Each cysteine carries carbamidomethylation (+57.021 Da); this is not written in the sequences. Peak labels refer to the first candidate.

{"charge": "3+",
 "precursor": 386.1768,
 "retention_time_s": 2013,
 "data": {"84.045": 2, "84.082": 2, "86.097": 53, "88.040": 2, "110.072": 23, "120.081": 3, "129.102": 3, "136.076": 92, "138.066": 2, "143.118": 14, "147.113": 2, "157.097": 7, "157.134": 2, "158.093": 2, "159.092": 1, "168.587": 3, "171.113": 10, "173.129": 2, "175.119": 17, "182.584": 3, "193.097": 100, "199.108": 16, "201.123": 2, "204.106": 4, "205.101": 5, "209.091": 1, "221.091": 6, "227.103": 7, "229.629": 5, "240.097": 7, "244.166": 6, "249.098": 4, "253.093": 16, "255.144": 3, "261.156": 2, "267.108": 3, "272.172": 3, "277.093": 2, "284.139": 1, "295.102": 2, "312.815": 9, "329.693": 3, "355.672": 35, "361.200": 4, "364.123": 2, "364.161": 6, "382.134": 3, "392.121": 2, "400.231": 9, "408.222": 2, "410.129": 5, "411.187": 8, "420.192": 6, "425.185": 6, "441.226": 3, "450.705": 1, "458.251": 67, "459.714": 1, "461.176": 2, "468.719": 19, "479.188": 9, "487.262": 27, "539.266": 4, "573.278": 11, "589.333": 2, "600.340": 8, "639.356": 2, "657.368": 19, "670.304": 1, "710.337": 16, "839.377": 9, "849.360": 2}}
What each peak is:
| m/z | ion |
|---|---|
| 193.097 | a2+ |
| 136.076 | imm(Y) |
| 458.251 | y3+ |
| 355.672 | y5++ |
| 110.072 | imm(H) |
| 468.719 | y7++ |
| 175.119 | y1+ |
| 199.108 | int PE-CO |
| 710.337 | y5+ |
| 253.093 | int HD |
| 573.278 | y4+ |
| 479.188 | int PEHD |
| 839.377 | y6+ |
| 312.815 | y7+++ |
| 411.187 | y6-H2O++ |
| 227.103 | int PE |
| 221.091 | b2+ |
| 364.161 | int PEH |
| 420.192 | y6++ |
| 229.629 | y3++ |
| 249.098 | int EH-H2O |
| 361.200 | y2+ |
| 267.108 | int EH |
| 441.226 | y3-NH3+ |
| 382.134 | int EHD |
| 88.040 | imm(D) |
| 364.123 | int EHD-H2O |
| 158.093 | y1-NH3+ |
| 84.045 | imm(E-H2O) |
| 209.091 | int PE-H2O |
| 284.139 | int PW |
| 159.092 | imm(W) |
| 459.714 | y7-H2O++ |
Matches: {"GYPEHDPWR": "99%"}
Modified residues: none
Chemical formula: C53H69N15O15
Calculated mass: 1155.5098 Da
Matched intensity: 68%
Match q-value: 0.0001
Neutral mass: 1155.509 Da
Stretches of unproven order: G1-Y2

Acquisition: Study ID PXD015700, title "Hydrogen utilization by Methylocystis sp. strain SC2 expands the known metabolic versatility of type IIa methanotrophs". Origin (species): Methylocystis hydrogenophila. Sample details: strain: SC2; material: cells. The enzyme used for digestion was trypsin. The mass spectrometer was Q Exactive.